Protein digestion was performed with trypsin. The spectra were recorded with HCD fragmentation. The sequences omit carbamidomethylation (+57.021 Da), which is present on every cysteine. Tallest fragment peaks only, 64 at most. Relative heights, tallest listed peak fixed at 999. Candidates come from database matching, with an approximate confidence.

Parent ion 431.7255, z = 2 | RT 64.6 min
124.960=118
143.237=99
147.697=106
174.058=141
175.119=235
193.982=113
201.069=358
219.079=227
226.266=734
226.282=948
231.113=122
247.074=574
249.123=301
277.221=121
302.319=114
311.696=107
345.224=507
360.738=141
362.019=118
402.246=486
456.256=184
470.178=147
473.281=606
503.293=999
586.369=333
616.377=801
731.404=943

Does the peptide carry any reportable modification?
Negative.

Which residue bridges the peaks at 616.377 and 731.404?
Observed difference: 115.027. Matching residue: aspartate (D). Residue mass: 115.027.

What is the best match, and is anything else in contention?
1) MDLTGLGR, 0.99

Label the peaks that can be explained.
- y1, 175.119
- a2, 219.079
- b2, 247.074
- y3, 345.224
- y4, 402.246
- y5, 503.293
- y6, 616.377
- y7, 731.404

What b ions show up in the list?
b2.

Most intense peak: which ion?
mz=503.293; ion=y5; description=the last 5 residues (TGLGR), charge 1+

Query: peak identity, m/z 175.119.
Peak m/z 175.119 -> y1: the last residue (R), charge 1+.

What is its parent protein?
Uncharacterized protein (CHLRE_09g405050v5, A0A2K3DCJ3, Chlamydomonas reinhardtii), residues 121 to 128.